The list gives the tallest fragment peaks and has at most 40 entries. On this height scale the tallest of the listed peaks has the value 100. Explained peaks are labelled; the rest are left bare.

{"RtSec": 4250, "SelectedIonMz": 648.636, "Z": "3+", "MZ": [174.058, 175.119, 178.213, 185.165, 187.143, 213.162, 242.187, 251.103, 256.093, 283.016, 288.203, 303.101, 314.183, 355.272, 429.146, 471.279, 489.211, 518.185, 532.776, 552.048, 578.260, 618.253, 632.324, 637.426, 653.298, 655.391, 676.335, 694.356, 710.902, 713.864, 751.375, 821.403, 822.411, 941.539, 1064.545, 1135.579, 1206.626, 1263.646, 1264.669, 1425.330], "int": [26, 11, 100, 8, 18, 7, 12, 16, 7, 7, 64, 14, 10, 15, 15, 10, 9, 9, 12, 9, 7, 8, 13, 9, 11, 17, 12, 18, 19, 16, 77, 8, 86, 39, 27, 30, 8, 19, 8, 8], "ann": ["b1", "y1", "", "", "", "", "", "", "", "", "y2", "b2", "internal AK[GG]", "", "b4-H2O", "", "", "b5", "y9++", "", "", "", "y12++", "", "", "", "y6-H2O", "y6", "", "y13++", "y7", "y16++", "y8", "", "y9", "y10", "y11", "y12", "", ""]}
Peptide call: [Acetyl]-MESGAYGAAK[GG]AGGSFDLR [firm]
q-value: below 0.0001
Source protein: Synaptogyrin-2 (SYNGR2, O43760)
Location: 1-18
Species: Homo sapiens
Observed mass: 1942.886 Da

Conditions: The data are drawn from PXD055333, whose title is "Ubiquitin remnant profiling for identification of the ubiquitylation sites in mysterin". The sample was obtained from Homo sapiens. Sample details: strain: HEK293T; material: cells; genotype: mysterin RING finger and RZ finger mutant (H4014N/H4509A) overexpression; extract: K-ε-GG ubiquitin remnant peptide enrichment. Digestion was done with trypsin. Instrument used: Orbitrap Fusion Lumos. Fragmentation used: HCD.